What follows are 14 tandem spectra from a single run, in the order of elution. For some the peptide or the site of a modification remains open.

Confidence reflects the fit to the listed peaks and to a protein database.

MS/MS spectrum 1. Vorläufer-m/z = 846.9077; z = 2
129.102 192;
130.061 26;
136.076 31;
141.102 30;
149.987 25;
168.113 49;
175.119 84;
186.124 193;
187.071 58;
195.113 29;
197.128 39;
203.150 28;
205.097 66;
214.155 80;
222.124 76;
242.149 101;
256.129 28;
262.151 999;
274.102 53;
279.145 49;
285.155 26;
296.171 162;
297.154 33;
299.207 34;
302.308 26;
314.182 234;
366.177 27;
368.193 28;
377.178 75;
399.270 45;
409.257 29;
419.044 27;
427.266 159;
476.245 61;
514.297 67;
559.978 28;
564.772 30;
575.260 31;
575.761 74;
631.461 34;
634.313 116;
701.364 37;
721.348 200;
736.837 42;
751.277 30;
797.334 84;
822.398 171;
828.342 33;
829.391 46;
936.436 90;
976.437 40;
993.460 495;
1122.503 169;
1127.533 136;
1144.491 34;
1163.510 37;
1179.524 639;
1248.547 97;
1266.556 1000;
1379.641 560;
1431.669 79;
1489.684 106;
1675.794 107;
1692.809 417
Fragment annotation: y13 = 1266.556 | y2 = 262.151 | y12 = 1179.524 | y14 = 1379.641 | y10 = 993.460 | precursor = 1692.809 | b3 = 314.182 | y7 = 721.348 | b2 = 186.124 | y8 = 822.398 | y11 = 1122.503 | b3-H2O = 296.171 | b4 = 427.266 | y6 = 634.313 | y15-H2O = 1489.684 | QL internal = 242.149 | y13-H2O = 1248.547 | y9 = 936.436 | y1 = 175.119 | QL-CO internal = 214.155 | b15 = 1431.669 | y3 = 377.178 | b5 = 514.297 | y4 = 476.245 | GE internal = 187.071 | SGE internal = 274.102 | b2-H2O = 168.113 | a4 = 399.270 | y10-NH3 = 976.437 | b3-NH3 = 297.154 | b4-H2O = 409.257
Peptide: GKQLSGEGNTSGTVDSR
ID confidence: 0.99
Lower-ranked matches: nothing close
Mods: none | Theoretical neutral mass: 1691.8075 Da | Intensity explained: 81% | Protein: Tubulin gamma chain (LOC112274732, A0A2K1IM18) | Location: 455-471

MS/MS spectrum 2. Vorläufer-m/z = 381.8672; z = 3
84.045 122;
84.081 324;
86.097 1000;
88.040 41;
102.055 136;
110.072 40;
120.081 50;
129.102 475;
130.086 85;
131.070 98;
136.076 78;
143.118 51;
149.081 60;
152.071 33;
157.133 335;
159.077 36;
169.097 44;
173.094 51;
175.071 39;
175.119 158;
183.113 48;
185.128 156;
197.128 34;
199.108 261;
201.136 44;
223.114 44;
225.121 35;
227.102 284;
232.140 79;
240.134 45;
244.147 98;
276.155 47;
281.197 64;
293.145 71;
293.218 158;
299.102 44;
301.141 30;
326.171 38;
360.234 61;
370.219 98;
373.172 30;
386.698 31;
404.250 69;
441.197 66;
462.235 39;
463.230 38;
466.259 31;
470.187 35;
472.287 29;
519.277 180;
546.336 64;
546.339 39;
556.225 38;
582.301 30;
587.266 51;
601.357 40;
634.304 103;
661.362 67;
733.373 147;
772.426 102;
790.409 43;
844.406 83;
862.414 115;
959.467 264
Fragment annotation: imm L/I = 86.097 | y1-H2O = 129.102 | a2 = 157.133 | imm K-NH3 = 84.081 | y8 = 959.467 | y4 = 519.277 | b2 = 185.128 | y6 = 733.373 | imm E = 102.055 | imm E-H2O = 84.045 | y7 = 862.414 | y5 = 634.304 | y1-NH3 = 130.086 | y7-H2O = 844.406 | y3 = 404.250 | PEVD internal = 441.197 | y2 = 276.155 | imm D = 88.040 | PEVDD internal = 556.225 | PEV internal = 326.171 | DKE internal = 373.172
Peptide: IAPEVDDKEK
ID confidence: 0.99
Lower-ranked matches: nothing close
Mods: none | Theoretical neutral mass: 1142.5819 Da | Intensity explained: 57% | Protein: TPX2 C-terminal domain-containing protein (PHYPA_027792, A0A2K1IIK0) | Location: 102-111

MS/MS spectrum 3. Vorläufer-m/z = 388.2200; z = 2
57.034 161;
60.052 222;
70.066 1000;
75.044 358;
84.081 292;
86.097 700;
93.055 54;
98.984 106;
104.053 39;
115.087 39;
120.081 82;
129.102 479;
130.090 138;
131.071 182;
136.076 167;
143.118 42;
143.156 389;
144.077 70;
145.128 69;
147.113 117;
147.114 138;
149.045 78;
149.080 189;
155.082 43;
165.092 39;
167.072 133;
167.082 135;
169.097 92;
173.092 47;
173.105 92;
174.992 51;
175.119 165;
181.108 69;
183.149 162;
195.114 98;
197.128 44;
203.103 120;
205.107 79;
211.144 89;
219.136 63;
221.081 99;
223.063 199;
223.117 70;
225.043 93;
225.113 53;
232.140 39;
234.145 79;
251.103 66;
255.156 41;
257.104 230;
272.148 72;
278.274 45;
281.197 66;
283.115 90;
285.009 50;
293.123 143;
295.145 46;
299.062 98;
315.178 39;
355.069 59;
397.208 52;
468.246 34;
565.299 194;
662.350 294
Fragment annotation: imm P = 70.066 | imm L/I = 86.097 | y1-H2O = 129.102 | y6 = 662.350 | imm K-NH3 = 84.081 | y5 = 565.299 | imm Y = 136.076 | a2 = 183.149 | y1 = 147.113 | b2 = 211.144 | y2 = 234.145 | y3 = 397.208 | y4 = 468.246
Peptide: IPPAYSK
ID confidence: 0.99
Lower-ranked matches: nothing close
Mods: none | Theoretical neutral mass: 774.4276 Da | Intensity explained: 41% | Protein: Ribulose bisphosphate carboxylase large chain (rbcL, P34915) | Location: 140-146

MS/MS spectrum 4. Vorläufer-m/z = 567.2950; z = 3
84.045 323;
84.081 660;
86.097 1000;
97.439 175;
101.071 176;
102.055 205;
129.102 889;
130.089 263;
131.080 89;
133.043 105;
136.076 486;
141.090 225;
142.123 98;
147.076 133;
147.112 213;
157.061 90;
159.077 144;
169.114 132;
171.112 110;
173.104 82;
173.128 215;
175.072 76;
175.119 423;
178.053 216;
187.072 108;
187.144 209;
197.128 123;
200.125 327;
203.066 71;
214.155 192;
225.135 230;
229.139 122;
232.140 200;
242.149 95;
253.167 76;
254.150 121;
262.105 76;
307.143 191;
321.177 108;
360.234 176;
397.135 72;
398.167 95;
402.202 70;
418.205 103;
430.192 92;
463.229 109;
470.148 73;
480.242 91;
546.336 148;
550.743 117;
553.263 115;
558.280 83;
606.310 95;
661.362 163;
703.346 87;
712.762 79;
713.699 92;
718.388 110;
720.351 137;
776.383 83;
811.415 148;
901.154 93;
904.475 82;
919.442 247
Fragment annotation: none
Peptide: unassigned

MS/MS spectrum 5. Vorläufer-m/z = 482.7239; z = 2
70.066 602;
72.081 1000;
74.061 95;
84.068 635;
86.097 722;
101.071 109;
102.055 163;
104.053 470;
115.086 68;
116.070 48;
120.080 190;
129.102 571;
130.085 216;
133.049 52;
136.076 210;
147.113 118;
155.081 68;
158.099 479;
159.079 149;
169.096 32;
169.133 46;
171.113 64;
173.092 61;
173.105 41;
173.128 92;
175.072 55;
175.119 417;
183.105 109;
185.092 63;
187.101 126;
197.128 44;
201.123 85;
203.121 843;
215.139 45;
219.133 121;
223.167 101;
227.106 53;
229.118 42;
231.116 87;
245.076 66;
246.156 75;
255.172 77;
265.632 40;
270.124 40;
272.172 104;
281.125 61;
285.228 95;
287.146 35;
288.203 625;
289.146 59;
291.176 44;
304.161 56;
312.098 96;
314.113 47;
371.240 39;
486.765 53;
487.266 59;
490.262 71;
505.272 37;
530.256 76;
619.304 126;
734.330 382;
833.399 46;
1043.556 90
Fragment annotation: imm V = 72.081 | a2 = 203.121 | imm L/I = 86.097 | y2 = 288.203 | imm M = 104.053 | y1 = 175.119 | y6 = 734.330 | imm E = 102.055 | y5 = 619.304 | b2 = 231.116 | DL-CO internal = 201.123 | y4 = 490.262 | DE internal = 245.076 | y7 = 833.399 | DL internal = 229.118
Peptide: MVDESDLR
ID confidence: 0.99
Lower-ranked matches: nothing close
Mods: none | Theoretical neutral mass: 963.4331 Da | Intensity explained: 47%

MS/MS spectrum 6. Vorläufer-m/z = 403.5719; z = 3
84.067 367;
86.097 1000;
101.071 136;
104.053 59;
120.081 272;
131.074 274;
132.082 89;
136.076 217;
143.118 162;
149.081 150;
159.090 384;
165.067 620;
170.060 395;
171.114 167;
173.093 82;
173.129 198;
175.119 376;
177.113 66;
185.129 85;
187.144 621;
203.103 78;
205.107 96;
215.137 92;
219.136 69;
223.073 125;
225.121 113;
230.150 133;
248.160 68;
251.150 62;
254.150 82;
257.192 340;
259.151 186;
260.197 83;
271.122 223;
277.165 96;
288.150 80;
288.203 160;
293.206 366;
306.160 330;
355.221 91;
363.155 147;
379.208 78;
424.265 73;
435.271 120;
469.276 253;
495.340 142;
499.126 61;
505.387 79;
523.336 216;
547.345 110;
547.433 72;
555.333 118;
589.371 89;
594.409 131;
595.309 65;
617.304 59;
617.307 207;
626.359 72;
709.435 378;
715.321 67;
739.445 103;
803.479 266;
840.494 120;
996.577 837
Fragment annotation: none
Peptide: none found

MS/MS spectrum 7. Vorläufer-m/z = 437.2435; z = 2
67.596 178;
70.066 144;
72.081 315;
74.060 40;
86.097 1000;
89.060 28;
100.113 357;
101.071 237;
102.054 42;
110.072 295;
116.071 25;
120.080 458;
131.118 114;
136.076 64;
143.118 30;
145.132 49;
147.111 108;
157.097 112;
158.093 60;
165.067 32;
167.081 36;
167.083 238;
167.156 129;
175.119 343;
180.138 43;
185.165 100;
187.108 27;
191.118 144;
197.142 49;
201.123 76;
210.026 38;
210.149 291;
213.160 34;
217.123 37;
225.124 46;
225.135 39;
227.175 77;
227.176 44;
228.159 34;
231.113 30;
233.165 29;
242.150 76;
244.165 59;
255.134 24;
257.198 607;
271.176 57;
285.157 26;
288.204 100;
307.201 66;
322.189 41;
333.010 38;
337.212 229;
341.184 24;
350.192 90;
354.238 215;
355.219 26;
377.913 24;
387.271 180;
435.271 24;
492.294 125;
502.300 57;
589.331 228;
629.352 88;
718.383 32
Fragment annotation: none
Peptide: unassigned

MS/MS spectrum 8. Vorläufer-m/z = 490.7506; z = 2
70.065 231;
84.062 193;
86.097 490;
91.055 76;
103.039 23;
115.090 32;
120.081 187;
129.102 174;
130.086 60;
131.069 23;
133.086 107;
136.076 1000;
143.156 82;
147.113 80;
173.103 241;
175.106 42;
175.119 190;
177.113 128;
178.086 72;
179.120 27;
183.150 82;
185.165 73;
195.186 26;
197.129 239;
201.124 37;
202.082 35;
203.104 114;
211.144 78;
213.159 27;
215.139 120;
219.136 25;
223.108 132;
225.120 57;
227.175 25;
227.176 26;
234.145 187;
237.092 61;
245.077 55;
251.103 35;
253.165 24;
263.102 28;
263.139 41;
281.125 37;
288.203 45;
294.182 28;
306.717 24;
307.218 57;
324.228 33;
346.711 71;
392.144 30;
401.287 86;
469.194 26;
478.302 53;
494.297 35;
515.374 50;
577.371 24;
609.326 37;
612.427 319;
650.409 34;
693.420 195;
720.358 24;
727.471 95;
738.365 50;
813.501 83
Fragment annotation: imm L/I = 86.097 | imm F = 120.081 | y2 = 234.145 | y1-H2O = 129.102 | a2 = 215.139 | y1 = 147.113 | y1-NH3 = 130.086 | y6 = 738.365 | y5 = 609.326 | y4 = 494.297 | EDF internal = 392.144 | b4-H2O = 469.194 | y6-H2O = 720.358
Peptide: ELEDFLSK
ID confidence: 0.90
Lower-ranked matches: nothing close
Mods: none | Theoretical neutral mass: 979.4862 Da | Intensity explained: 23% | Protein: Uncharacterized protein (LOC112288657, A0A2K1JV93) | Location: 599-606

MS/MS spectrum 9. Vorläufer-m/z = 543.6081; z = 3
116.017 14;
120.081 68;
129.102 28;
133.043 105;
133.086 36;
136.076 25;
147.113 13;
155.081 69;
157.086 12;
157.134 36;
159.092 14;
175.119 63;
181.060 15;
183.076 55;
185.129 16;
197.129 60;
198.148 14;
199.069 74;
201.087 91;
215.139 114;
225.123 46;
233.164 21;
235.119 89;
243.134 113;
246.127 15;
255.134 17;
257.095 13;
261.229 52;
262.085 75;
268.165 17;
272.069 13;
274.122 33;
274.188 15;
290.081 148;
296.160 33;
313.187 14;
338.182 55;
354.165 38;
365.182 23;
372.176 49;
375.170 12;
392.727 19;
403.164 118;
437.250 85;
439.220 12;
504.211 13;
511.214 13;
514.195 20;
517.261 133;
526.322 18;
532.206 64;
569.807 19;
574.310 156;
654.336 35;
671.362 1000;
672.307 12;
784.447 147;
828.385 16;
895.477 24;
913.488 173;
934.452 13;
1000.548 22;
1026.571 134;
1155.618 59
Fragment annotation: y5 = 671.362 | y7 = 913.488 | y4 = 574.310 | C[Carbamidomethyl]E internal = 290.081 | y6 = 784.447 | y8 = 1026.571 | LC[Carbamidomethyl]E internal = 403.164 | EL-CO internal = 215.139 | EL internal = 243.134 | imm C(cam) = 133.043 | b2 = 201.087 | PH internal = 235.119 | y3 = 437.250 | C[Carbamidomethyl]E-CO internal = 262.085 | C[Carbamidomethyl]ELE internal = 532.206 | y1 = 175.119 | y9 = 1155.618 | y2 = 338.182 | b2-H2O = 183.076 | ELE internal = 372.176 | EL-H2O internal = 225.123 | ELE-H2O internal = 354.165 | AL-CO internal = 157.134 | y5-NH3 = 654.336 | b3-H2O = 296.160 | LC[Carbamidomethyl] internal = 274.122 | imm Y = 136.076 | y7-H2O = 895.477 | y6++ = 392.727 | AL internal = 185.129 | LC[Carbamidomethyl]-CO internal = 246.127 | C[Carbamidomethyl]E-H2O internal = 272.069 | y10+++ = 439.220
Peptide: EALC[Carbamidomethyl]ELEIPHVYR
ID confidence: 0.99
Lower-ranked matches: nothing close
Mods: carbamidomethylation on C4 | Theoretical neutral mass: 1627.8028 Da | Intensity explained: 79% | Protein: GST N-terminal domain-containing protein (LOC112280458, A0A2K1KUA5) | Location: 283-295

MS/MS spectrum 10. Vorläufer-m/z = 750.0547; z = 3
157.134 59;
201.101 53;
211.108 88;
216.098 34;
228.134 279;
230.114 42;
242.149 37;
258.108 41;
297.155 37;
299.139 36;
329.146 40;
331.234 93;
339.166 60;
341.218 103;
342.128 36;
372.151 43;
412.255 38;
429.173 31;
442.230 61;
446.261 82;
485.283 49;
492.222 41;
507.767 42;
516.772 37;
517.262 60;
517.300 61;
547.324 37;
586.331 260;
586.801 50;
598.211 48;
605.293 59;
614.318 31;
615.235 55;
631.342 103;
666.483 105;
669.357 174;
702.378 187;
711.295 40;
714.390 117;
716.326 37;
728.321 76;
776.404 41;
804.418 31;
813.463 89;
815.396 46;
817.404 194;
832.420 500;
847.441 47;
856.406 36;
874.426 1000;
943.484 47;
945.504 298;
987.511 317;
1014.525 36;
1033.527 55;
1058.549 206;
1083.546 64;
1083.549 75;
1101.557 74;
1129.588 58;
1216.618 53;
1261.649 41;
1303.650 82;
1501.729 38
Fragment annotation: y9 = 874.426 | b7 = 832.420 | y10 = 987.511 | b8 = 945.504 | b2 = 228.134 | y11 = 1058.549 | y8 = 817.404 | y7 = 702.378 | b6 = 669.357 | b3 = 341.218 | y6 = 631.342 | y3 = 331.234 | b2-NH3 = 211.108 | y14 = 1303.650 | y4 = 446.261 | b10-H2O = 1101.557 | y5 = 517.300 | QLAE internal = 442.230 | y12 = 1129.588 | y13 = 1216.618 | b7-NH3 = 815.396 | DANA internal = 372.151 | SAA internal = 230.114 | EQ internal = 258.108 | b12 = 1261.649 | AEQ internal = 329.146 | b4 = 412.255 | QL internal = 242.149 | b9-H2O = 1014.525 | y6-NH3 = 614.318
Peptide: VQLAEQYLSSAALGDANADAIK
ID confidence: 0.99
Lower-ranked matches: nothing close
Mods: none | Theoretical neutral mass: 2247.1383 Da | Intensity explained: 69% | Protein: Ribulose bisphosphate carboxylase/oxygenase activase, chloroplastic (LOC112286590, A9TBP0) | Location: 410-431

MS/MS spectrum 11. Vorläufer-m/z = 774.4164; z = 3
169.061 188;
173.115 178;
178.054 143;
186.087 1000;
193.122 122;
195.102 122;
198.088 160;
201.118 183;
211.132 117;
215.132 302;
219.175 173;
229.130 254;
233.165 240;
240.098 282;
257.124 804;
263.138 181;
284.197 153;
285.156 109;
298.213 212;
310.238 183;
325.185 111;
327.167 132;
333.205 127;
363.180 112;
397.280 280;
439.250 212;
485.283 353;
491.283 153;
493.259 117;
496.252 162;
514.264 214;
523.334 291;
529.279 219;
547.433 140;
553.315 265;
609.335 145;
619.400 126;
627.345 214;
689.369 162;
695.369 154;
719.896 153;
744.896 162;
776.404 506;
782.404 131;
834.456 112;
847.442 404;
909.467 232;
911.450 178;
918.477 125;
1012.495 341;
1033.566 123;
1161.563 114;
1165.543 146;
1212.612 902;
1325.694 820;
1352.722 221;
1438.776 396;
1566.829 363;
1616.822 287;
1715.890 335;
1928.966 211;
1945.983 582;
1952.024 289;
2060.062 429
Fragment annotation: b2 = 186.087 | y11 = 1212.612 | y12 = 1325.694 | b3 = 257.124 | y13 = 1438.776 | y15 = 1566.829 | y9 = 1012.495 | y20 = 1952.024 | b3-NH3 = 240.098 | a3 = 229.130 | AIL internal = 298.213 | b2-NH3 = 169.061 | y8 = 911.450 | y6 = 695.369 | y4 = 491.283 | y13++ = 719.896 | y7 = 782.404 | GGAV internal = 285.156
Peptide: NAAIGGAVTGAILSLTESGFTKDK
ID confidence: 0.99
Lower-ranked matches: nothing close
Mods: none | Theoretical neutral mass: 2320.2274 Da | Intensity explained: 41% | Protein: Uncharacterized protein (LOC112294774, A9SDP8) | Location: 102-125

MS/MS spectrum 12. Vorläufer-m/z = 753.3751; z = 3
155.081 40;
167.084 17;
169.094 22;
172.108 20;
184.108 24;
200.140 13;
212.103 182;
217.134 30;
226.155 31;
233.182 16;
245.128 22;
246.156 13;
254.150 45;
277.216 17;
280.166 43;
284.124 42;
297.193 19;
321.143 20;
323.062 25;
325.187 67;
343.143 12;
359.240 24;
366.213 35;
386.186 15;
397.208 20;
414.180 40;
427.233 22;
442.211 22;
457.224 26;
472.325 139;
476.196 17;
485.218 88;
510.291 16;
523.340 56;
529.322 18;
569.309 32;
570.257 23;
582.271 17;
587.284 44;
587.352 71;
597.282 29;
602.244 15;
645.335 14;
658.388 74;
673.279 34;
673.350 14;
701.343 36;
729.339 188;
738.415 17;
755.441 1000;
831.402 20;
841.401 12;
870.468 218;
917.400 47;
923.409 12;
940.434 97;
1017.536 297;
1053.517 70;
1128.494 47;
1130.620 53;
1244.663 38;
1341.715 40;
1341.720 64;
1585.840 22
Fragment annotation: y7 = 755.441 | y9 = 1017.536 | y8 = 870.468 | PN internal = 212.103 | y4 = 472.325 | PGVC[Carbamidomethyl]A internal = 485.218 | y6 = 658.388 | y5 = 587.352 | PNI internal = 325.187 | y10 = 1130.620 | b9 = 917.400 | b11 = 1128.494 | PGV internal = 254.150 | PNIFD internal = 587.284 | DPA internal = 284.124 | PGVC[Carbamidomethyl] internal = 414.180 | PG internal = 155.081 | y12 = 1341.715 | y11 = 1244.663 | b7 = 673.279 | PFPNI internal = 569.309 | PF-CO internal = 217.134 | y3 = 359.240 | PN-CO internal = 184.108 | b5 = 442.211 | PF internal = 245.128 | y14 = 1585.840 | PADL internal = 397.208 | y7-NH3 = 738.415 | C[Carbamidomethyl]APF internal = 476.196 | PGVC[Carbamidomethyl]AP internal = 582.271 | PADLL internal = 510.291 | b6 = 602.244 | y2 = 246.156 | b4 = 343.143
Peptide: GMPGVC[Carbamidomethyl]APFPNIFDPADLLAR
ID confidence: 0.99
Lower-ranked matches: nothing close
Mods: carbamidomethylation on C6 | Theoretical neutral mass: 2257.1024 Da | Intensity explained: 74% | Protein: Chlorophyll a-b binding protein, chloroplastic (LOC112286823, A9TED6) | Location: 58-78

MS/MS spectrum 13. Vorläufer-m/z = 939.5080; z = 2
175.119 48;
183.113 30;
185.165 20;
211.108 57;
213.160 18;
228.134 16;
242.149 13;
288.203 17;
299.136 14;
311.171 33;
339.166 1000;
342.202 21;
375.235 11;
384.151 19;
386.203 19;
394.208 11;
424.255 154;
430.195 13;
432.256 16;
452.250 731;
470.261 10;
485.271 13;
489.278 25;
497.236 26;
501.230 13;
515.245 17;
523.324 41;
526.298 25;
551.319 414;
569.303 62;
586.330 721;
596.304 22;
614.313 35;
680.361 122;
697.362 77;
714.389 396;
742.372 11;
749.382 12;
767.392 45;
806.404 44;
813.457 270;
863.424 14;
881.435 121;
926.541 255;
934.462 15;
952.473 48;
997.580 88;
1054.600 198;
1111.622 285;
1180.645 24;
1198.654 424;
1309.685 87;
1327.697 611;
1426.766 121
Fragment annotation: none
Peptide: no confident match

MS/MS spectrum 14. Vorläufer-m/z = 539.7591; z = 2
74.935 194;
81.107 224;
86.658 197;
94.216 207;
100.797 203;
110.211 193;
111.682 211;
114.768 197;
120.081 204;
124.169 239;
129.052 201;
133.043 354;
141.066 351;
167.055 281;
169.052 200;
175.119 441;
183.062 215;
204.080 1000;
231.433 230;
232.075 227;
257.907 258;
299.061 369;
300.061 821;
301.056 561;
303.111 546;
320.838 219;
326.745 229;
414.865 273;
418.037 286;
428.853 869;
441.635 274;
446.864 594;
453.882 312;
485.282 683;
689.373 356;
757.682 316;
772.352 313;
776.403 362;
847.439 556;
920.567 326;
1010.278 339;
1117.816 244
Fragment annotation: none
Peptide: unknown

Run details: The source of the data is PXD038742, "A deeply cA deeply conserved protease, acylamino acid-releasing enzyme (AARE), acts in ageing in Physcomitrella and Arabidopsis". Protonema extracts; anti-GFP (GFP-Trap) immunoprecipitation of Citrine-tagged AARE; SDS-PAGE band excision or on-bead trypsin digestion, C18 StageTips; nanoLC-MS/MS on Orbitrap Q Exactive Plus; Mascot and MaxQuant label-free quantification. Sample details: organism: Physcomitrella patens. Digestion of the proteins employed trypsin.